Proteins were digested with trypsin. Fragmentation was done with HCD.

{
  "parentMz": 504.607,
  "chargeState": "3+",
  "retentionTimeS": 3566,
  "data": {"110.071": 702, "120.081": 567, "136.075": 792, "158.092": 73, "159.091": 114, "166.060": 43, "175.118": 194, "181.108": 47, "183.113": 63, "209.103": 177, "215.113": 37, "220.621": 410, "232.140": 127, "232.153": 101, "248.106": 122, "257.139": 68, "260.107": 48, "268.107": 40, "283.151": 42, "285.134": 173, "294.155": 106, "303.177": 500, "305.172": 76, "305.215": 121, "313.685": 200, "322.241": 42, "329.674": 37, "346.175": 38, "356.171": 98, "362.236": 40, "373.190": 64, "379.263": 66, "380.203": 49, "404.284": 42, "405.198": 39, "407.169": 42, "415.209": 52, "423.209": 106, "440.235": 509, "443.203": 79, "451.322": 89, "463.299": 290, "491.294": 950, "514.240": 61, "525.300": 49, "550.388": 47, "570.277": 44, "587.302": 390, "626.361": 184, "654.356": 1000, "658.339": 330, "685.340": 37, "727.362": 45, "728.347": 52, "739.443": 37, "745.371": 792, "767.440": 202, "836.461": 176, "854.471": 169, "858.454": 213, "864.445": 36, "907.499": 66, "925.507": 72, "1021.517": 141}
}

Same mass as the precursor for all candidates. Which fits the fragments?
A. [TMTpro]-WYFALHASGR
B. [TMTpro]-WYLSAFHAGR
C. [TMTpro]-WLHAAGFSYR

B; [TMTpro]-WYLSAFHAGR. b and y ion matches: 6 for A, 18 for B and 3 for C.

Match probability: 0.99
Interpreted peaks: imm. H at 110.071, imm. F at 120.081, imm. Y at 136.075, y1-NH3 at 158.092, imm. W at 159.091, y1 at 175.118, internal HA-CO at 181.108, internal HA at 209.103, y2-NH3 at 215.113, y4++ at 220.621, y2 at 232.140, internal FH-CO at 257.139, internal FH at 285.134, y5++ at 294.155, y3 at 303.177, cleaved tag at 305.215, y6++ at 329.674, internal AFH at 356.171, y7++ at 373.190, y4-NH3 at 423.209, y4 at 440.235, internal SAFH at 443.203, a1 at 463.299, b1 at 491.294, y5-NH3 at 570.277, y5 at 587.302, a2 at 626.361, b2 at 654.356, y6 at 658.339, y7-H2O at 727.362, y7-NH3 at 728.347, a3 at 739.443, y7 at 745.371, b3 at 767.440, b4-H2O at 836.461, b4 at 854.471, y8 at 858.454, b5-H2O at 907.499, b5 at 925.507, y9 at 1021.517